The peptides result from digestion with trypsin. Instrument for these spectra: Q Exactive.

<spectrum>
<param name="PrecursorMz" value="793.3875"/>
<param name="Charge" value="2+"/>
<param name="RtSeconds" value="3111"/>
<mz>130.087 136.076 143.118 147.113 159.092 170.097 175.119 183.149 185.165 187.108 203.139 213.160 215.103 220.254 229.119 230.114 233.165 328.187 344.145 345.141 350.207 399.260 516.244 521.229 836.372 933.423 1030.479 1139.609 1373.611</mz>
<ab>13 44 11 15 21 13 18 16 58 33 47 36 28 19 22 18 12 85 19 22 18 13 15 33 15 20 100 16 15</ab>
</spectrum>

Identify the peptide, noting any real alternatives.
VIDVEPPSIDWC[Carbamidomethyl]R
Certainty: 99%

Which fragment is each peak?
{"y8": 1030.479, "b3": 328.187, "a2": 185.165, "b2": 213.160, "internal DV-CO": 187.108, "y3": 521.229, "internal DV": 215.103, "internal ID": 229.119, "imm W": 159.092, "y7": 933.423, "internal DVE": 344.145, "y1": 175.119, "y6": 836.372, "y11": 1373.611}

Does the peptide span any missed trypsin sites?
The peptide contains none.